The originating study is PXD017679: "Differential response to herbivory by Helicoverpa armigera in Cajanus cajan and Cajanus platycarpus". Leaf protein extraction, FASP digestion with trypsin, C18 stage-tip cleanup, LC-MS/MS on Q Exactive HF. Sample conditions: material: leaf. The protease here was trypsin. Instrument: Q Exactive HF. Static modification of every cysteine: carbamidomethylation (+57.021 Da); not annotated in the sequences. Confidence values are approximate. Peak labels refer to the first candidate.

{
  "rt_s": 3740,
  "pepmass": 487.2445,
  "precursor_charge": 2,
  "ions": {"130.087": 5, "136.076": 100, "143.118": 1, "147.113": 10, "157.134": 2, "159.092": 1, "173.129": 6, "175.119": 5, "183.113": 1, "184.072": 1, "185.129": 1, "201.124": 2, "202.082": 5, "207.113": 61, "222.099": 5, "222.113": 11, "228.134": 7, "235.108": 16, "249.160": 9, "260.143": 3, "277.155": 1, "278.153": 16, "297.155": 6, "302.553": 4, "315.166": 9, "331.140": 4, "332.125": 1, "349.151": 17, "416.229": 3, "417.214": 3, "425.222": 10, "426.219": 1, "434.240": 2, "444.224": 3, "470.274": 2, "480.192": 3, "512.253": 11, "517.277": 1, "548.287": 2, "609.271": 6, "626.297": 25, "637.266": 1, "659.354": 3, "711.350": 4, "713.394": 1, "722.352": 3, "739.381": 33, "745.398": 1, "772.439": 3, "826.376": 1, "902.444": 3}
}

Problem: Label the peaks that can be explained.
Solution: y1 +K = 147.113, y2 +M = 278.153, y3 +F = 425.222, y4 +S = 512.253, y5 +N = 626.297, y6 +I = 739.381, y7 +Y = 902.444, b2 +AY = 235.108, y1-NH3 = 130.087, y2-H2O = 260.143, y5-NH3 = 609.271, y6-NH3 = 722.352, b4-H2O = 444.224, a2 = 207.113, internal NS-H2O = 184.072, internal NS = 202.082, internal IN = 228.134, internal YI-CO = 249.160, internal YI = 277.155, internal INS-H2O = 297.155, internal INS = 315.166, internal NSF-H2O = 331.140, internal NSF = 349.151, internal NSFM = 480.192, imm. Y = 136.076

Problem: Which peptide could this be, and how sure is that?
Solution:
1. AYINSFMK | high

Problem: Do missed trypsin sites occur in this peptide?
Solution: Zero missed sites.

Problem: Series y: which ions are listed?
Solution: y1, y2, y3, y4, y5, y6 and y7.

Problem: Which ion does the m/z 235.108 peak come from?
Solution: m/z: 235.108 | Ion: b2 | Description: the first 2 residues (AY), charge 1+